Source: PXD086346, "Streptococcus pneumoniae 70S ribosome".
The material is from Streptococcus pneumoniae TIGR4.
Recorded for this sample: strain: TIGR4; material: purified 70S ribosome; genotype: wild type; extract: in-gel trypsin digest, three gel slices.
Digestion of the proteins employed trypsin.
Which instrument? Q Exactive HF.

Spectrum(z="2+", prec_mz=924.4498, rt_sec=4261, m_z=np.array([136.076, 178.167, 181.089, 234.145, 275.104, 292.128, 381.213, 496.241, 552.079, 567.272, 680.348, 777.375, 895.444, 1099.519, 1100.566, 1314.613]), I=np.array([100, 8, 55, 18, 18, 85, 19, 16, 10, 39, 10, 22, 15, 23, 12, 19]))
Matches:
1) YQLESQGFTNIADFSK | probable
Modifications: none
Error: +6.1 ppm
Intensity explained: 75%
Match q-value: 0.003
Protein match: Protein DltD (dltD, A0A0H2US53)
Residues: 340-355
Precursor neutral mass: 1846.885 Da
Fragment matches:
136.076 → Y immonium
234.145 → y2
275.104 → b2-NH3
292.128 → b2
381.213 → y3
496.241 → y4
567.272 → y5
777.375 → y7-NH3
895.444 → y8
1314.613 → y12